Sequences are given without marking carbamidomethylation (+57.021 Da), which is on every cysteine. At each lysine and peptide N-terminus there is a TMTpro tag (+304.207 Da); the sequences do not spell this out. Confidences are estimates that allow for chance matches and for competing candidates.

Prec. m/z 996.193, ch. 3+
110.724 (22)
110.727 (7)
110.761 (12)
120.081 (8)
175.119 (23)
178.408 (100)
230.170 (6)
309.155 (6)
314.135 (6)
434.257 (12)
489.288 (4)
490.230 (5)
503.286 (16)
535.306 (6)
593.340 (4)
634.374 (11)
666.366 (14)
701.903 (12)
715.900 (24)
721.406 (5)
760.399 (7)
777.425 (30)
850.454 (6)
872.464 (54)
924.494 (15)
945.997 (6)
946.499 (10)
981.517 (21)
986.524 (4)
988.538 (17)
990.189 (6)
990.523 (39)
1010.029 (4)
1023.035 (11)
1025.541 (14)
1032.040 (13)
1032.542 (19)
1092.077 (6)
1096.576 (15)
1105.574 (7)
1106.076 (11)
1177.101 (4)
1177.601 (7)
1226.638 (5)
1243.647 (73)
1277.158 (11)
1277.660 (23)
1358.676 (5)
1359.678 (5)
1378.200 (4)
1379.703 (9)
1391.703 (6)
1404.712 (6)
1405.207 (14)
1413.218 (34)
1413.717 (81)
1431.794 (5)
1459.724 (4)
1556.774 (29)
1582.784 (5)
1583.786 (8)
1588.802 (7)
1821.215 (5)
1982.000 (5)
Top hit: ETVSQRPGATVPTDFATFPSSAFLR
Conf.: 99%
Also possible: nothing close
Share of listed intensity explained: 62%
Bond coverage: 16 of 24
Protein: Dynactin subunit 1 (DCTN1, Q14203)
Organism: Homo sapiens
Precursor neutral mass: 2985.557 Da
What each peak is:
- y1, 175.119
- y5, 593.340
- y7, 777.425
- y8, 924.494
- y9, 1025.541
- y10, 1096.576
- y11, 1243.647
- y12, 1358.676
- y13, 1459.724
- y14, 1556.774
- y19, 1982.000
- y22(2+), 1177.101
- y23(2+), 1226.638
- y24(2+), 1277.158
- b1, 434.257
- b2, 535.306
- b3, 634.374
- b4, 721.406
- b6(2+), 503.286
- b10(2+), 666.366
- b11(2+), 715.900
- b14(2+), 872.464
- b15(2+), 945.997
- b16(2+), 981.517
- b17(2+), 1032.040
- b18(2+), 1105.574
- y7-NH3, 760.399
- b6-NH3, 988.538
- b17-H2O(2+), 1023.035
- parent-H2O(3+), 990.189
- parent-NH3(3+), 990.523
- int. PTD, 314.135
- int. PSSAF, 490.230
- imm(F), 120.081
- b15(2+) iso1, 946.499
- b17(2+) iso1, 1032.542
- b18(2+) iso1, 1106.076
- y22(2+) iso1, 1177.601
- y24(2+) iso1, 1277.660
- y12 iso1, 1359.678

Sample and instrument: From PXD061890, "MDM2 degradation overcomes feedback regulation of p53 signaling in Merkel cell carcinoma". The sample originates from Homo sapiens. Digestion protease: trypsin. Run on Orbitrap Fusion Lumos, fragmented with HCD.